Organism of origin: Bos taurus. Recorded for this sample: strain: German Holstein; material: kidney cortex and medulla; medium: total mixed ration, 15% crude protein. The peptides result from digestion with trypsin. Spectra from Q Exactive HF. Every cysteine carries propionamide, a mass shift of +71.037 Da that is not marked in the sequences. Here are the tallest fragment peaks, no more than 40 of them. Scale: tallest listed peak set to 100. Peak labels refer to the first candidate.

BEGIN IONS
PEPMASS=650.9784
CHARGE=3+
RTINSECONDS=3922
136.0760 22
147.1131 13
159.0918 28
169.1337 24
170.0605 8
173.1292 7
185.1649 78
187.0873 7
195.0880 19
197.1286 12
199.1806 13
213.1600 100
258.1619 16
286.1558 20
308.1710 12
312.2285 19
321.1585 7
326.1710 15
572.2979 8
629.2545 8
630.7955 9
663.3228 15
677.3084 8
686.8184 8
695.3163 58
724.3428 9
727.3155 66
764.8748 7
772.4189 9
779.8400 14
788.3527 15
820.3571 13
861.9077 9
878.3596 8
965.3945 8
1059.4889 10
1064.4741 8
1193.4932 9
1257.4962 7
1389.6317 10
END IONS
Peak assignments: 136.0760 = immonium Y, 147.1131 = y1, 159.0918 = immonium W, 169.1337 = int(PV-CO), 185.1649 = a2, 197.1286 = int(PV), 213.1600 = b2, 258.1619 = int(VW-CO), 286.1558 = int(VW), 312.2285 = b3, 326.1710 = int(PVE), 629.2545 = y9 2+, 677.3084 = y5-CH4SO, 695.3163 = y11-CH4SO 2+, 727.3155 = y11 2+, 788.3527 = y12-CH4SO 2+, 820.3571 = y12 2+, 878.3596 = y6, 965.3945 = y7, 1257.4962 = y9, 1389.6317 = y11-CH4SO
Match: VLVWPVEYSHWM[Oxidation]NM[Oxidation]K
Estimated confidence: 99%
Next best: n/a
Modifications: oxidation on M12 and oxidation on M14 | Elemental formula: C91H131N21O23S2 | Theoretical neutral mass: 1949.9168 Da | Explained intensity: 74% | Bonds covered: 7 of 14 | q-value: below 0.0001 | Protein match: UDP-glucuronosyltransferase (LOC100138004, E1BBB3) | Protein's organism: Bos taurus | Observed mass: 1949.913 Da | Order not shown by the fragments: V1-L2, P5-V6, E7-Y8, H10-M14